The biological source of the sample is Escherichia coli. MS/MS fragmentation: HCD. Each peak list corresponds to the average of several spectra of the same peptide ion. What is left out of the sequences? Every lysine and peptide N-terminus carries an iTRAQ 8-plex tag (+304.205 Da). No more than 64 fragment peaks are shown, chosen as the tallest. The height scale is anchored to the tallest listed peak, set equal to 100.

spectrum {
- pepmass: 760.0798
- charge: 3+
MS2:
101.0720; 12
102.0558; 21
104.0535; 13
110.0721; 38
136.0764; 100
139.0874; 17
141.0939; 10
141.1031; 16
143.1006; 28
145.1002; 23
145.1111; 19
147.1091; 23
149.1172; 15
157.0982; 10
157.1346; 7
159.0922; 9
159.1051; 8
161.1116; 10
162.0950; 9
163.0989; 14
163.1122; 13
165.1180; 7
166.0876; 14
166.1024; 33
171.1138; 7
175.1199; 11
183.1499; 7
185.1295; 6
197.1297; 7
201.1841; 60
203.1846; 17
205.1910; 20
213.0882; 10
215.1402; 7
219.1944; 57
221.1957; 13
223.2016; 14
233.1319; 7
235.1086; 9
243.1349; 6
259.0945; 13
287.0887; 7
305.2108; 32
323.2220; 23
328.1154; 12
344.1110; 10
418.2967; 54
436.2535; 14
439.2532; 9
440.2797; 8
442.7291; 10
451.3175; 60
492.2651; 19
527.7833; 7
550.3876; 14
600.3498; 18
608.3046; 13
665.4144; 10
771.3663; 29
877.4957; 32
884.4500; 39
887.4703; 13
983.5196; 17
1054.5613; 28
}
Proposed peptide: MGDYIVAYALPDDVK
Estimated probability: 0.99
Close rivals: n/a
Mods: only the fixed ones
Bonds covered: 10 of 14
Order not fixed by the main ion series: G2-D3, Y8-L10, P11-D12
Peak labels:
y1 451.32
y2 550.39
y3 665.41
y5 877.50
y5++ 439.25
b1 436.25
b3 608.30
b4 771.37
b5 884.45
b6 983.52
b7 1054.56
int PDD 328.12
Imm-M 104.05
Imm-Y 136.08
tag ion 305.21